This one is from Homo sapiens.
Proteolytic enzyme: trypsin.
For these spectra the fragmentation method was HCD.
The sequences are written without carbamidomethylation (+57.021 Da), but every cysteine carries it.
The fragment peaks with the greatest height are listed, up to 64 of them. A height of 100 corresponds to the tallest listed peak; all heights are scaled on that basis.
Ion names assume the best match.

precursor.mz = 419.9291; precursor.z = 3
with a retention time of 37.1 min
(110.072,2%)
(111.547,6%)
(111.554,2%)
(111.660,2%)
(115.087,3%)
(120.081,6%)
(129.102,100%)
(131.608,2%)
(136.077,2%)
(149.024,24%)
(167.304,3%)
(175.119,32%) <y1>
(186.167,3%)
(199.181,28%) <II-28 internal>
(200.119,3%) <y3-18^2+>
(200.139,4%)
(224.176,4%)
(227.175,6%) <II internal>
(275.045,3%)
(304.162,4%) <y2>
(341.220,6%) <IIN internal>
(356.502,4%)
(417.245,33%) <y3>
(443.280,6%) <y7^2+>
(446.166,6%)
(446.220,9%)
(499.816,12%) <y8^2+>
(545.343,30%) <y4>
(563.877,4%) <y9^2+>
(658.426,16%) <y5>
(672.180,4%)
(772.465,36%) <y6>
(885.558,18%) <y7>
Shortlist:
  MKIINLKLER (confident, 99%)
Modifications: none
Elemental formula: C56H104N16O14S
Monoisotopic mass: 1256.7639 Da
Precursor error: +1.3 ppm
Protein match: Sodium channel regulatory subunit beta-2 (SCN2B, O60939)
Protein positions: 85-94
Protein's organism: Homo sapiens